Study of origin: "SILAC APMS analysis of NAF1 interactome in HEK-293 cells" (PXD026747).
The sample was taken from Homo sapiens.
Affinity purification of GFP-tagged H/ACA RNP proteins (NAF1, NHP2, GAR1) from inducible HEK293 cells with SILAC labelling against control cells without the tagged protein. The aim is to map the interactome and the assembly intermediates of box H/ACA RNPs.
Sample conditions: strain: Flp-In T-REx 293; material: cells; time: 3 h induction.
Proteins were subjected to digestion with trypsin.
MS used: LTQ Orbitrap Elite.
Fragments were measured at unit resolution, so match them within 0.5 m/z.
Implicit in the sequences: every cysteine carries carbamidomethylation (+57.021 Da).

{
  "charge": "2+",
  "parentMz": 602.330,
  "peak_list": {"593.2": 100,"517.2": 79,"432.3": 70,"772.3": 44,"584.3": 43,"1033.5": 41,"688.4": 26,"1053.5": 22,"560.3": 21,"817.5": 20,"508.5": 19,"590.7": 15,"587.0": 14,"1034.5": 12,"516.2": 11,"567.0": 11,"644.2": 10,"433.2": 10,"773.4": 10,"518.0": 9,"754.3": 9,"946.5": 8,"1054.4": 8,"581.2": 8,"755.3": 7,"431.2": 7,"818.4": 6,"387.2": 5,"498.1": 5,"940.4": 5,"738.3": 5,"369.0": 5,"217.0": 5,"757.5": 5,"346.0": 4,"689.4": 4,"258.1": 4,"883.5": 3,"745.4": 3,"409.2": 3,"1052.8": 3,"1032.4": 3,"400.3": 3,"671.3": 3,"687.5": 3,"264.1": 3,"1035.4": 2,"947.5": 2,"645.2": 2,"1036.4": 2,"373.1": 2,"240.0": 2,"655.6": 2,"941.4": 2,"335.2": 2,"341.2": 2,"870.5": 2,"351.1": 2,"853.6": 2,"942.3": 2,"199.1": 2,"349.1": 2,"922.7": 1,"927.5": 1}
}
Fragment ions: {"y2": 264.1, "y3": 335.2, "y4": 432.3, "y5": 560.3, "y6": 688.4, "y7": 817.5, "y7^2+": 409.2, "y8": 946.5, "y9": 1033.5, "y9^2+": 517.2, "y10^2+": 567.0, "b3": 258.1, "b4": 387.2, "b5": 516.2, "b6": 644.2, "b7": 772.3, "b9": 940.4, "b10": 1053.5, "y6-NH3": 671.3, "b3-H2O": 240.0, "b4-H2O": 369.0, "b5-H2O": 498.1, "b7-H2O": 754.3, "parent-H2O^2+": 593.2, "y4 isotope": 433.2, "b6 isotope": 645.2, "y6 isotope": 689.4, "b7 isotope": 773.4, "y7 isotope": 818.4, "b9 isotope": 941.4, "y8 isotope": 947.5, "y9 isotope": 1034.5, "b10 isotope": 1054.4}
Assignment: AVSEEQQPALK[Label:2H(4)] (99%)
Modified residues: a SILAC label on K11
Formula: C51H82[2H]4N14O19
Share of listed intensity explained: 76%
Order taken from the database: none